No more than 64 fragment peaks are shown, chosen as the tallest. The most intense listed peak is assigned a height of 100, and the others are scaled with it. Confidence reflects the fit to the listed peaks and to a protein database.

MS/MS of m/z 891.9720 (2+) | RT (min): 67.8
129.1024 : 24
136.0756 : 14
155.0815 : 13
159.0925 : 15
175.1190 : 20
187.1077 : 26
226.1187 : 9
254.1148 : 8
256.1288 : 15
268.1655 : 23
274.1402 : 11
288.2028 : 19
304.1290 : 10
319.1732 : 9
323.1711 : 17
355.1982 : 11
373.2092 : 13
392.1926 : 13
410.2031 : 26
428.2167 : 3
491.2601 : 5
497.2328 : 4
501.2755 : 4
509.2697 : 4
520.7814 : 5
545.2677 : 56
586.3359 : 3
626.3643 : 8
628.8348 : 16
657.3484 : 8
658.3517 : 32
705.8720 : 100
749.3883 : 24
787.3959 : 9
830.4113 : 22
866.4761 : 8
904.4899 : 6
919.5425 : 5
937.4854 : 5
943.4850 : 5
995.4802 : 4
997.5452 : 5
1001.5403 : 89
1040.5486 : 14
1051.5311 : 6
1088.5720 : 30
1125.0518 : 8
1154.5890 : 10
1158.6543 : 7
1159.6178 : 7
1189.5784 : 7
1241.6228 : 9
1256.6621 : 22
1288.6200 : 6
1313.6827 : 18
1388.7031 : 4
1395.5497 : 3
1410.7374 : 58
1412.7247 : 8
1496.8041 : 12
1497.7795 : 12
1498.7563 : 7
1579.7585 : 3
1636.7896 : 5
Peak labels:
m/z 155.0815: int PG
m/z 175.1190: y1
m/z 187.1077: b2
m/z 226.1187: int GPA
m/z 256.1288: int PAS
m/z 268.1655: b3-H2O
m/z 274.1402: int SVS
m/z 319.1732: y3
m/z 323.1711: int PGPA
m/z 355.1982: b4-H2O
m/z 373.2092: b4
m/z 410.2031: int PGPAS
m/z 501.2755: y9++
m/z 509.2697: b6-H2O
m/z 545.2677: y5
m/z 628.8348: y12++
m/z 657.3484: y13++
m/z 658.3517: y6
m/z 705.8720: y14++
m/z 749.3883: y15++
m/z 904.4899: y8
m/z 1001.5403: y9
m/z 1088.5720: y10
m/z 1159.6178: y11
m/z 1256.6621: y12
m/z 1313.6827: y13
m/z 1410.7374: y14
m/z 1497.7795: y15
Best candidate: VSVSPGPASPFVLPEGSR - firm, 99%
Molecular formula: C80H127N21O25
Theoretical neutral mass: 1781.9312 Da
Bonds covered: 13 of 17
Organism: Mus musculus
Residues the ladder does not order: V1-S2, F11-V12, P14-E15, G16-S17

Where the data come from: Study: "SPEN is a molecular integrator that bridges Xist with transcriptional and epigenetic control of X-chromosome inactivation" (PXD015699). The sample comes from Mus musculus. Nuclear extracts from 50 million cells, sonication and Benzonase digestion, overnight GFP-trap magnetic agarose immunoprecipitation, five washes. Experimental condition: material: nuclear extract; extract: GFP-trap immunoprecipitate. The peptides come from proteins digested with trypsin. The instrument in this experiment was Q Exactive HF-X; ions were fragmented by HCD.